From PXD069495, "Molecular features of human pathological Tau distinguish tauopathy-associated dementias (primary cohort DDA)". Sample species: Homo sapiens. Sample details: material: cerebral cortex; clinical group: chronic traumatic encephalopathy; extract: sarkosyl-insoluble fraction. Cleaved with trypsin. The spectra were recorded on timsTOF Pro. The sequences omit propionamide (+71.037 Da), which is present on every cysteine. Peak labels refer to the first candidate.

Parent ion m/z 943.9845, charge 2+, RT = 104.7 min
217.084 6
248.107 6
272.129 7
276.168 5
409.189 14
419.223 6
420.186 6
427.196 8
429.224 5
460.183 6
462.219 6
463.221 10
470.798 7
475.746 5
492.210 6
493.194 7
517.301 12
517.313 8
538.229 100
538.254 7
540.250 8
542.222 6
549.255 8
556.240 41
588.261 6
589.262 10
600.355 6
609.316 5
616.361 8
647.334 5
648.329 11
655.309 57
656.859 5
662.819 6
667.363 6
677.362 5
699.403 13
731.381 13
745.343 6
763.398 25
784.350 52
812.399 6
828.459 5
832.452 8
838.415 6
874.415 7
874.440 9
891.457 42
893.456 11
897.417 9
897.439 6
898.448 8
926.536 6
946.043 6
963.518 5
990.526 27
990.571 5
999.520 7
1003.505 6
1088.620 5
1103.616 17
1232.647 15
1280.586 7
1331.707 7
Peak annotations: y5+ at 517.30 | y6+ at 616.36 | y7+ at 763.40 | y8+ at 891.46 | y9+ at 990.53 | y10+ at 1103.62 | y11+ at 1232.65 | y12+ at 1331.71 | b5+ at 556.24 | b6+ at 655.31 | b7+ at 784.35 | b8+ at 897.44 | y7-CH4SO+ at 699.40 | y8-NH3+ at 874.44 | y9-CH4SO+ at 926.54 | b5-H2O+ at 538.23
Call: LGFSEVELVQM(+15.99)VVDGVK with a sodium ion in place of a proton (+21.982 Da) (unlocalised)
Chance of being right: 90%
Source protein: Creatine kinase B-type (CKB, P12277)
Residues: 342-358
Taxon: Homo sapiens